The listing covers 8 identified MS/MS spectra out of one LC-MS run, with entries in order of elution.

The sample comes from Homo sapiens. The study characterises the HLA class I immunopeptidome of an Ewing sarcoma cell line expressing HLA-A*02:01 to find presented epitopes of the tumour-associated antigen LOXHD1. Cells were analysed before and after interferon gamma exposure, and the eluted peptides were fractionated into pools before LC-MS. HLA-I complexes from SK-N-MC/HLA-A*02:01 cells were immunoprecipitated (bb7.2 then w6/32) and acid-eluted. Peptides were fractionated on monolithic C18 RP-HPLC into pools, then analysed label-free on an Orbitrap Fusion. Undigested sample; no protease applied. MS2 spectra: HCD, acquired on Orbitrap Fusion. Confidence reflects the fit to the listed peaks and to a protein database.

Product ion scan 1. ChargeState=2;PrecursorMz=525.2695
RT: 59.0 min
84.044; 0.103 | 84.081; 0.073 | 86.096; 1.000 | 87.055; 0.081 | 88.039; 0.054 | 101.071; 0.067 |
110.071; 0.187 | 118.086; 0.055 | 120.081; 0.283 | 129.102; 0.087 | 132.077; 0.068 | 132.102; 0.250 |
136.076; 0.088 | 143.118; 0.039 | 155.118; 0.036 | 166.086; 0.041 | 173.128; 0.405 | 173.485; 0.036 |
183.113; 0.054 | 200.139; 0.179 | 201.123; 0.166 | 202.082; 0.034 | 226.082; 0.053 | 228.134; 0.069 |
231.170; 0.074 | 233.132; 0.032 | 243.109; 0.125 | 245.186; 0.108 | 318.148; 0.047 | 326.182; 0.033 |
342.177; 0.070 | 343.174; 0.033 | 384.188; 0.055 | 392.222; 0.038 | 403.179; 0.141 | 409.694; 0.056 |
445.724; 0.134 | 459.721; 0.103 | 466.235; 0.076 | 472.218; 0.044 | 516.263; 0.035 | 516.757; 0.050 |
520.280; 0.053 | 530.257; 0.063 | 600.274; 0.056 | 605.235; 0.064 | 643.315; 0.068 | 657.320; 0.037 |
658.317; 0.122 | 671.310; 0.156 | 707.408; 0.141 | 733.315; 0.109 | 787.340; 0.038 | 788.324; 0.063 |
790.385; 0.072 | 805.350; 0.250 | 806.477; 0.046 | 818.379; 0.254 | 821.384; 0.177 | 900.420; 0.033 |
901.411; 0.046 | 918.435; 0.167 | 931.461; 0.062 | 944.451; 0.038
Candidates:
* SLSNQQM(ox)IL [99%]
Calculated monoisotopic mass: 1048.5223 Da
Error: +2.0 ppm
Taxon: Homo sapiens
Measured neutral mass: 1048.524 Da
Fragment ions:
- Q-NH3 immonium, 84.044
- L/I immonium, 86.096
- N immonium, 87.055
- Q immonium, 101.071
- y1, 132.102
- a2, 173.128
- b2-H2O, 183.113
- b2, 201.123
- internal-SN, 202.082
- internal-NQ, 243.109
- y2, 245.186
- b4-H2O, 384.188
- y3, 392.222
- parent-H2O++, 516.263
- parent-NH3++, 516.757
- y4, 520.280
- b5, 530.257
- b6, 658.317
- b7-H2O, 787.340
- b7-NH3, 788.324
- b7, 805.350
- b8-H2O, 900.420
- b8-NH3, 901.411
- b8, 918.435

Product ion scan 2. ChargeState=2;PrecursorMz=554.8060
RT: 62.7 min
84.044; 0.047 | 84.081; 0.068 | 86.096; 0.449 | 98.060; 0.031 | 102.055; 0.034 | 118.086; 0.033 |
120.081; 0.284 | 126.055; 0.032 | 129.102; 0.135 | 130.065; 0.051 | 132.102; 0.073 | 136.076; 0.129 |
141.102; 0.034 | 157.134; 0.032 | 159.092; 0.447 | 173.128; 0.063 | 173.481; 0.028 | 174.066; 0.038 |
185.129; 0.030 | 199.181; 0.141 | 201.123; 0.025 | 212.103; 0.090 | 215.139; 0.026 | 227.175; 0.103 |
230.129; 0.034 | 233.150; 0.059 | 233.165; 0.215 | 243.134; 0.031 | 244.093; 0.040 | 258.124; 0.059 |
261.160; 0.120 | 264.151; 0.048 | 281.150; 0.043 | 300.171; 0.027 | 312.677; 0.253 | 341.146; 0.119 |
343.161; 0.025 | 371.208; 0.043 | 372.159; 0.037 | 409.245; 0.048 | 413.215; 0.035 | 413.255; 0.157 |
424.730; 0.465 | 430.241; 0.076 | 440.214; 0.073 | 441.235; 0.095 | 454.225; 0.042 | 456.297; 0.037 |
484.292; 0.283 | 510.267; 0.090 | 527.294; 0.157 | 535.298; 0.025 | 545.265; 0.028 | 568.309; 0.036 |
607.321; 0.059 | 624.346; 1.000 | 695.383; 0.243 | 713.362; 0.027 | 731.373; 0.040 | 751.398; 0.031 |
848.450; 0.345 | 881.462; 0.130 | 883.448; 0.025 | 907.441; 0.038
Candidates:
* FLPNEVKYV [99%]
Calculated monoisotopic mass: 1107.5964 Da
Error: +0.9 ppm
Taxon: Homo sapiens
Measured neutral mass: 1107.597 Da
Fragment ions:
- E-H2O immonium, 84.044
- K-NH3 immonium, 84.081
- L/I immonium, 86.096
- E immonium, 102.055
- y1, 118.086
- F immonium, 120.081
- Y immonium, 136.076
- a2, 233.165
- b2, 261.160
- y2, 281.150
- internal-PNE, 341.146
- internal-NEV, 343.161
- y3, 409.245
- y7++, 424.730
- internal-PNEV, 440.214
- internal-PNEVK, 568.309
- internal-PNEVKY, 731.373
- y6, 751.398
- y7, 848.450

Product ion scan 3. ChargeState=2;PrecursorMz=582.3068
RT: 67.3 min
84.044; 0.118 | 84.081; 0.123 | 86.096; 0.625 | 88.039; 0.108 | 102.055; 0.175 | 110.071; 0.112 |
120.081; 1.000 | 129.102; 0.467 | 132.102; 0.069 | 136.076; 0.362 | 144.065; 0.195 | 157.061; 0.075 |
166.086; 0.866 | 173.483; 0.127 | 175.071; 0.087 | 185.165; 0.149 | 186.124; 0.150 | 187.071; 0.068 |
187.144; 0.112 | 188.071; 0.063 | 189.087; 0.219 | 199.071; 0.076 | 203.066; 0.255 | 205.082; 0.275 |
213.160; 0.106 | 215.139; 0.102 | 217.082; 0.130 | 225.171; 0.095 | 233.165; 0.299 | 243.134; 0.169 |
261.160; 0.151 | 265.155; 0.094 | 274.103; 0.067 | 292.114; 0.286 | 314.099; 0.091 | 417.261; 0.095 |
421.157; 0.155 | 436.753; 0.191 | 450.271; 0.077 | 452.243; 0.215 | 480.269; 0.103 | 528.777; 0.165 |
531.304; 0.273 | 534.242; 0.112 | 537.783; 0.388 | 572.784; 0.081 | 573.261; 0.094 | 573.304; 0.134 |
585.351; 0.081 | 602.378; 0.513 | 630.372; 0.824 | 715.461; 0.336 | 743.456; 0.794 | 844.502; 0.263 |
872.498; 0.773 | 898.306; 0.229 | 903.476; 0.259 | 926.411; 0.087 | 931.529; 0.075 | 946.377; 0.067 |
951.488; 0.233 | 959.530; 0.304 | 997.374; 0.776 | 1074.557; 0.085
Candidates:
* RIFGGVLESDA [99%]
Calculated monoisotopic mass: 1162.5982 Da
Error: +0.7 ppm
Taxon: Homo sapiens
Measured neutral mass: 1162.599 Da
Fragment ions:
- E-H2O immonium, 84.044
- L/I immonium, 86.096
- D immonium, 88.039
- E immonium, 102.055
- F immonium, 120.081
- internal-SD-CO, 175.071
- internal-VL-CO, 185.165
- y2-H2O, 187.071
- internal-ES-CO, 189.087
- internal-ES-H2O, 199.071
- internal-SD, 203.066
- y2, 205.082
- internal-VL, 213.160
- internal-LE-CO, 215.139
- internal-ES, 217.082
- internal-IF-CO, 233.165
- internal-LE, 243.134
- internal-IF, 261.160
- y3-H2O, 274.103
- y3, 292.114
- b3, 417.261
- y4, 421.157
- b8++, 436.753
- b9++, 480.269
- b10-H2O++, 528.777
- b5, 531.304
- y5, 534.242
- b10++, 537.783
- parent-H2O++, 573.304
- a6, 602.378
- b6, 630.372
- a7, 715.461
- b7, 743.456
- a8, 844.502
- b8, 872.498
- b9, 959.530
- b10, 1074.557

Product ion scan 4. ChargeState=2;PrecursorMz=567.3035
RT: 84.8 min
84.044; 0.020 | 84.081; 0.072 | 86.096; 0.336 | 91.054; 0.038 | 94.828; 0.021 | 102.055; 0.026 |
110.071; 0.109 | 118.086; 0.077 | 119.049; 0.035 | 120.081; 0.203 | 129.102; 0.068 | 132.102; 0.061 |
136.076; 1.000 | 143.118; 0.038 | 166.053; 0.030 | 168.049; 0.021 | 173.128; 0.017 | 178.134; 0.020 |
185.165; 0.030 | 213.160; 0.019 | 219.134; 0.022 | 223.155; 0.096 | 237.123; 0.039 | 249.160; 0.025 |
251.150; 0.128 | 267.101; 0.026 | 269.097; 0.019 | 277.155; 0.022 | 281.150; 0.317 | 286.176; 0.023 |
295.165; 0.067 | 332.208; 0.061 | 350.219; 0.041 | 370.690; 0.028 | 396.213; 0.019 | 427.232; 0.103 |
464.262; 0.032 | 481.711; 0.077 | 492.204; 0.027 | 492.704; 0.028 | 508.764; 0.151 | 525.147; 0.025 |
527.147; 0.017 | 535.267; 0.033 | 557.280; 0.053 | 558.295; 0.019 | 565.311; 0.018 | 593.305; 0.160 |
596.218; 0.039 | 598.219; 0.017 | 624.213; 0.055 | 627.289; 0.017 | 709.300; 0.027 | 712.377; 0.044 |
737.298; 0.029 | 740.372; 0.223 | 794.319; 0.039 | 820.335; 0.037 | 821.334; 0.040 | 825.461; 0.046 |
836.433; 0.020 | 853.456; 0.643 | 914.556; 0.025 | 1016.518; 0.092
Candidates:
* HLVNEFLYV [99%]
Calculated monoisotopic mass: 1132.5917 Da
Error: +0.7 ppm
Taxon: Homo sapiens
Measured neutral mass: 1132.592 Da
Fragment ions:
- E-H2O immonium, 84.044
- L/I immonium, 86.096
- E immonium, 102.055
- H immonium, 110.071
- y1, 118.086
- F immonium, 120.081
- Y immonium, 136.076
- internal-LV-CO, 185.165
- internal-LV, 213.160
- a2, 223.155
- internal-LY-CO, 249.160
- b2, 251.150
- internal-LY, 277.155
- y2, 281.150
- b3-H2O, 332.208
- b3, 350.219
- b6++, 370.690
- b7++, 427.232
- b4, 464.262
- b8++, 508.764
- parent-H2O++, 558.295
- a5, 565.311
- b5, 593.305
- a6, 712.377
- b6, 740.372
- a7, 825.461
- b7-NH3, 836.433
- b7, 853.456
- b8, 1016.518

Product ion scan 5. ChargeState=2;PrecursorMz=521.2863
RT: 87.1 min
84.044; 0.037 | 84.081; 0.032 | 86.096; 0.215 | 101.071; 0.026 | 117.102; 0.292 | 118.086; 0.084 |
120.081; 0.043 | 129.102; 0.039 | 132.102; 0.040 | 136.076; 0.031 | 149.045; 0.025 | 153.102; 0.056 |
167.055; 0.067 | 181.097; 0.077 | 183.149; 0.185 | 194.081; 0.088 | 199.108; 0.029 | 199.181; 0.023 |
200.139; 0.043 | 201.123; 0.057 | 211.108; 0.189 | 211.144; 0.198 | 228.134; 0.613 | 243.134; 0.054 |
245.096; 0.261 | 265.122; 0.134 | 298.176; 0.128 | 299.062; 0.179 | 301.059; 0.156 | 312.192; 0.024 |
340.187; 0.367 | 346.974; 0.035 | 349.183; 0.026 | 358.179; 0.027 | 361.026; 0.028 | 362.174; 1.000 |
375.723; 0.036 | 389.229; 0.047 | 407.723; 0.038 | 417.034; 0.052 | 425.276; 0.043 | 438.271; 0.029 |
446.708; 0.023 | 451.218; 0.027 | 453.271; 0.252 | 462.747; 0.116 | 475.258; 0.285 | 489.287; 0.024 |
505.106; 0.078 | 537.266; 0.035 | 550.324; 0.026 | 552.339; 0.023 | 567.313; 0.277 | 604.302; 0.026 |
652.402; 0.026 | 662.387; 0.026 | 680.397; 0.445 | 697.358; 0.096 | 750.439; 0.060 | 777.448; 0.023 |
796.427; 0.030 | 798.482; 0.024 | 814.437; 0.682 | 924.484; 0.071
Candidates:
* VQPLELPM(ox)V [99%]
Calculated monoisotopic mass: 1040.5576 Da
Error: +0.4 ppm
Taxon: Homo sapiens
Measured neutral mass: 1040.558 Da
Fragment ions:
- E-H2O immonium, 84.044
- L/I immonium, 86.096
- Q immonium, 101.071
- y1, 118.086
- internal-PL-CO, 183.149
- a2, 200.139
- y2-CH4SO, 201.123
- b2-NH3, 211.108
- internal-PL, 211.144
- b2, 228.134
- internal-LE, 243.134
- internal-PM(ox), 245.096
- y2, 265.122
- y3-CH4SO, 298.176
- internal-PLE, 340.187
- internal-LPM(ox), 358.179
- y3, 362.174
- b4, 438.271
- internal-PLEL, 453.271
- y4, 475.258
- parent-CH4SO++, 489.287
- internal-PLELP, 550.324
- b5, 567.313
- y5, 604.302
- a6, 652.402
- b6-H2O, 662.387
- b6, 680.397
- internal-PLELPM(ox), 697.358
- y7-CH4SO, 750.439
- b7, 777.448
- y7-H2O, 796.427
- y7, 814.437
- b8, 924.484

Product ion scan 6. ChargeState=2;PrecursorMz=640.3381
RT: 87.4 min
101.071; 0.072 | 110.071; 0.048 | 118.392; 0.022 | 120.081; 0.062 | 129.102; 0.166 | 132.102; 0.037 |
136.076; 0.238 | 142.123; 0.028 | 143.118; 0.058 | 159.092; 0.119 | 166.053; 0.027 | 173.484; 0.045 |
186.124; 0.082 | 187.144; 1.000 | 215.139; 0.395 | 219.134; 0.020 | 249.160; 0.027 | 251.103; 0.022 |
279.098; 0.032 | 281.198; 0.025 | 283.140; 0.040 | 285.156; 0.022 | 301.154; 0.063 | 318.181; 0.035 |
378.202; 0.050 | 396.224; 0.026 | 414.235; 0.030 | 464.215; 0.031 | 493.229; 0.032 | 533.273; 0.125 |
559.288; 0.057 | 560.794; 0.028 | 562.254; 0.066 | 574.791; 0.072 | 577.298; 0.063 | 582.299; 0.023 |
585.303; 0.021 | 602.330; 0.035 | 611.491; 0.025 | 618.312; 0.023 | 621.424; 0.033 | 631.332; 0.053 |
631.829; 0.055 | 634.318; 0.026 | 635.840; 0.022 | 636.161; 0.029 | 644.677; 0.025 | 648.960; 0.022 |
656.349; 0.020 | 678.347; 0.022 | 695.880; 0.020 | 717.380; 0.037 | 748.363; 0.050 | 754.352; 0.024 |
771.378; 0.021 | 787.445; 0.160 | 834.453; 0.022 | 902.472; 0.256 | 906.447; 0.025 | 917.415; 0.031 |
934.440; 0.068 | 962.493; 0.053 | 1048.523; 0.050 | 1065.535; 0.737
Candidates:
* TLYDGKLGNWL [99%]
Calculated monoisotopic mass: 1278.6608 Da
Error: +0.6 ppm
Taxon: Homo sapiens
Measured neutral mass: 1278.662 Da
Fragment ions:
- y1, 132.102
- Y immonium, 136.076
- W immonium, 159.092
- internal-GK, 186.124
- a2, 187.144
- b2, 215.139
- internal-YD-CO, 251.103
- internal-YD, 279.098
- internal-LGN, 285.156
- y2, 318.181
- b3, 378.202
- internal-DGKL, 414.235
- internal-YDGK, 464.215
- b4, 493.229
- y9++, 533.273
- b10++, 574.791
- y5-NH3, 585.303
- y5, 602.330
- parent-H2O++, 631.332
- parent-NH3++, 631.829
- b6, 678.347
- y7, 787.445
- y8, 902.472
- b9, 962.493
- y9, 1065.535

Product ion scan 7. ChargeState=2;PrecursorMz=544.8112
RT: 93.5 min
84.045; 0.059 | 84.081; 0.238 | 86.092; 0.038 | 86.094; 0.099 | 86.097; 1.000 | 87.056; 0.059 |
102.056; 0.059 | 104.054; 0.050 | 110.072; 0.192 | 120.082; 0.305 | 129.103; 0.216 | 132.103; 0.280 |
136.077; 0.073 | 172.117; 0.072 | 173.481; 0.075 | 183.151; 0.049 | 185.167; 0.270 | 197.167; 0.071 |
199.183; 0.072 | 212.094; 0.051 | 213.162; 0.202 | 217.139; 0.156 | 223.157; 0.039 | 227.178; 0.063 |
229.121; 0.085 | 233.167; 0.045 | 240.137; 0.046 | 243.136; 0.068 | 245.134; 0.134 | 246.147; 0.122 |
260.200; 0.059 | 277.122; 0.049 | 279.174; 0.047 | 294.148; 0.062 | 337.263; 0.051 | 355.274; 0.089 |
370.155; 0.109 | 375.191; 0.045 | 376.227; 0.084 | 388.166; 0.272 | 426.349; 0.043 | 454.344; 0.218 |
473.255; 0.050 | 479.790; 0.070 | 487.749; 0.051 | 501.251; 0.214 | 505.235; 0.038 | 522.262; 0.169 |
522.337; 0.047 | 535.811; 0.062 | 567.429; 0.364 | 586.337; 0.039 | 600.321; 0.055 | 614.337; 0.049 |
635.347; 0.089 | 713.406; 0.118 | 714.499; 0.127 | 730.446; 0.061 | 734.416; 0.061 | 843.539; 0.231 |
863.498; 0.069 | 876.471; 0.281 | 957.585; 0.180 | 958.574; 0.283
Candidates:
* VLSYHIPFL [98%]
Calculated monoisotopic mass: 1087.6066 Da
Error: +1.1 ppm
Taxon: Homo sapiens
Measured neutral mass: 1087.608 Da
Fragment ions:
- L/I immonium, 86.097
- H immonium, 110.072
- F immonium, 120.082
- y1, 132.103
- Y immonium, 136.077
- a2, 185.167
- b2, 213.162
- y2, 279.174
- internal-SYH-H2O, 370.155
- y3, 376.227
- internal-SYH, 388.166
- internal-LSYH, 501.251
- parent-H2O++, 535.811
- b5, 600.321
- b6, 713.406
- y7, 876.471
Probably mixed in: KLLVIFENI, 2+, precursor 544.84. Ions: y2 246.147, b3 355.274, y3 375.191, b4 454.344, y4 522.262, b5 567.429, y5 635.347, b6 714.499, y6 734.416, b7 843.539, b8 957.585

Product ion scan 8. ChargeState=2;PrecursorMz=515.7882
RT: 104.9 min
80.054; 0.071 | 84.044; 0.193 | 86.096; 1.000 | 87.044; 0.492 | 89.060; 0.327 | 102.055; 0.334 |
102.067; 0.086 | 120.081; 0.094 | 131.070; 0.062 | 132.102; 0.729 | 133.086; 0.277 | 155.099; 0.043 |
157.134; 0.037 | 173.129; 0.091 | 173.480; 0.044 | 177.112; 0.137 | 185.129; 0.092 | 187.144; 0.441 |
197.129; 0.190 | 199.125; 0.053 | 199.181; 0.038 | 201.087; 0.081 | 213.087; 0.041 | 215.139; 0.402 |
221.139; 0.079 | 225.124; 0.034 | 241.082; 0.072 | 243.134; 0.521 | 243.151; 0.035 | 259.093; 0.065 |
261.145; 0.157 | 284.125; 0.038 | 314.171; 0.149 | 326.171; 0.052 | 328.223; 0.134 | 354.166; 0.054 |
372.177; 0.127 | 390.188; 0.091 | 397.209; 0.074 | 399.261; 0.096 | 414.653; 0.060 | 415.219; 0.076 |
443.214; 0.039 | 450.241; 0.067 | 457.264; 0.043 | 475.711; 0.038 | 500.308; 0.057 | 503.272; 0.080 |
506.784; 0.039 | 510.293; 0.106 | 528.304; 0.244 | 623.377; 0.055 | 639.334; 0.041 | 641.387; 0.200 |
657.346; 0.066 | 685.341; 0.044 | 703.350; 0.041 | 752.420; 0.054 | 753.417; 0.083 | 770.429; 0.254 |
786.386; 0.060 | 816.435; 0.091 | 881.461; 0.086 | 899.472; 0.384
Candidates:
* TLIAEIEEL [99%]
Calculated monoisotopic mass: 1029.5594 Da
Error: +2.4 ppm
Taxon: Homo sapiens
Measured neutral mass: 1029.562 Da
Fragment ions:
- E-H2O immonium, 84.044
- L/I immonium, 86.096
- E immonium, 102.055
- y1, 132.102
- internal-IA-CO, 157.134
- internal-IA, 185.129
- a2, 187.144
- b2-H2O, 197.129
- internal-AE, 201.087
- b2, 215.139
- internal-EE-H2O, 241.082
- y2-H2O, 243.134
- internal-EE, 259.093
- y2, 261.145
- internal-IAE, 314.171
- b3, 328.223
- y3-H2O, 372.177
- y3, 390.188
- b4, 399.261
- internal-AEIE, 443.214
- a5, 500.308
- y4, 503.272
- parent-H2O++, 506.784
- b5-H2O, 510.293
- b5, 528.304
- b6-H2O, 623.377
- b6, 641.387
- y6-H2O, 685.341
- y6, 703.350
- b7-H2O, 752.420
- b7, 770.429
- y7, 816.435
- b8-H2O, 881.461
- b8, 899.472